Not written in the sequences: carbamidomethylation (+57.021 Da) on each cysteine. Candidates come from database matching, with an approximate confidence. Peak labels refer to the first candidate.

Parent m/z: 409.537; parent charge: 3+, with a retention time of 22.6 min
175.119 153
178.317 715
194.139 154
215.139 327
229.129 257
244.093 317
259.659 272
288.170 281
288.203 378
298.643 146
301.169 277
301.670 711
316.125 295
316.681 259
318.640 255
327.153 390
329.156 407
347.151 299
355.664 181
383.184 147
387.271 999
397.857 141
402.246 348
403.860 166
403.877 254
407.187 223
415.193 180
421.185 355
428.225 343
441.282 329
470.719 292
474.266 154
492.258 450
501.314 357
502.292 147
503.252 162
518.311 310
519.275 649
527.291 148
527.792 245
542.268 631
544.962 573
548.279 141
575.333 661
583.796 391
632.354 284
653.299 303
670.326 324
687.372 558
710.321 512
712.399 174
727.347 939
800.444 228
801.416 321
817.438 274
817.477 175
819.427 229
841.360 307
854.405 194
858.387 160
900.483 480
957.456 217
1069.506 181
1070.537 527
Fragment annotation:
  175.12 y1 +R
  492.26 y8++
  854.41 z7
  548.28 z9++ +QI
  244.09 b2 +DQ
  1069.51 c9
  229.13 y2-NH3
  403.86 precursor-NH3+++
Best candidate: DQIQHVEMAR [90%]
Mods: none
Calculated mass: 1225.5874 Da
Explained intensity: 9%
Bonds covered: 4 of 9
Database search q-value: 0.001
Order taken from the database: Q4-A9
Likely also present: SSHVNAGGMVLR (3+), giving y2 288.20, y3 387.27, y4 518.31, y5 575.33, y6 632.35, b7 653.30, b8 710.32, y8 817.44, b9 841.36

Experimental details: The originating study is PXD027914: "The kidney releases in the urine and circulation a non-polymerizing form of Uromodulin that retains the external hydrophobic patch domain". Recorded for this sample: organism: Homo sapiens; method: Orbitrap Fusion Lumos, trypsin digest, EThcD. Digestion protease: trypsin. Fragmented using EThcD.